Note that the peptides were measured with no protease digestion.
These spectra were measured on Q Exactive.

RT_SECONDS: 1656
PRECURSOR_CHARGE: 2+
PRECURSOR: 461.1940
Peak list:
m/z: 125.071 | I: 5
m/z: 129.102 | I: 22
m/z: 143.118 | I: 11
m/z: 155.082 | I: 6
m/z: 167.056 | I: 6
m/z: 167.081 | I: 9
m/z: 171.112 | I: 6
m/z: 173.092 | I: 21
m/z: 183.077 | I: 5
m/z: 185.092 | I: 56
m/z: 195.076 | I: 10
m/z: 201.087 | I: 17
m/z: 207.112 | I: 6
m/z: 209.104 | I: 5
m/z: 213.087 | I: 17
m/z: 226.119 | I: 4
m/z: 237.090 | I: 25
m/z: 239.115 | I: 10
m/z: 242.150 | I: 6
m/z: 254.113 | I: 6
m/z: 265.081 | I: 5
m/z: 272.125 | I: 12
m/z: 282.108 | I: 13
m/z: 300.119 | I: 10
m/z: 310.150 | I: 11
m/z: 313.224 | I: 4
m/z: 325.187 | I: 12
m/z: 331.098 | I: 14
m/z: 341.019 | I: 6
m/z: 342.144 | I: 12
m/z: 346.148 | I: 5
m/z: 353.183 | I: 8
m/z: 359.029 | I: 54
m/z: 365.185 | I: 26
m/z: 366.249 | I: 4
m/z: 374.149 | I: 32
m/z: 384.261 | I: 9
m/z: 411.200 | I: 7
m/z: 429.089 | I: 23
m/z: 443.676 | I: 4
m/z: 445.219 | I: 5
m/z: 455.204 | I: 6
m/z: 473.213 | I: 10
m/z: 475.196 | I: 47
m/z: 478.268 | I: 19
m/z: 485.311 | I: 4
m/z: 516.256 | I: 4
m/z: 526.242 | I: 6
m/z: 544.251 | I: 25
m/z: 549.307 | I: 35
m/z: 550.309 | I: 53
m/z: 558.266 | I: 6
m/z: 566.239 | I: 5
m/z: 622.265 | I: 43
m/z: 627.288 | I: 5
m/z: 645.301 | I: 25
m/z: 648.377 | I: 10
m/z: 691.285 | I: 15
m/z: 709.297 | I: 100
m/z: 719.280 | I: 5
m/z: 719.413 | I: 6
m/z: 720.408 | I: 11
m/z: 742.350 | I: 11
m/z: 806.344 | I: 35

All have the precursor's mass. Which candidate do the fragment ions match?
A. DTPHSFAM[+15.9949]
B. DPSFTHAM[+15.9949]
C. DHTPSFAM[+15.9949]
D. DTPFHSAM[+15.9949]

It is B, DPSFTHAM[+15.9949]. b and y ions matched: 2 for A, 8 for B, 2 for C and 2 for D.

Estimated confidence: 0.99
Peaks accounted for:
237.090  y2
374.149  y3
475.196  y4
622.265  y5
709.297  y6
806.344  y7
213.087  b2
300.119  b3
173.092  y2-CH4SO
310.150  y3-CH4SO
411.200  y4-CH4SO
558.266  y5-CH4SO
645.301  y6-CH4SO
691.285  y6-H2O
346.148  y6-H2O²⁺
742.350  y7-CH4SO
195.076  b2-H2O
282.108  b3-H2O
185.092  a2
272.125  a3
209.104  internal HA
239.115  internal TH
473.213  internal SFTH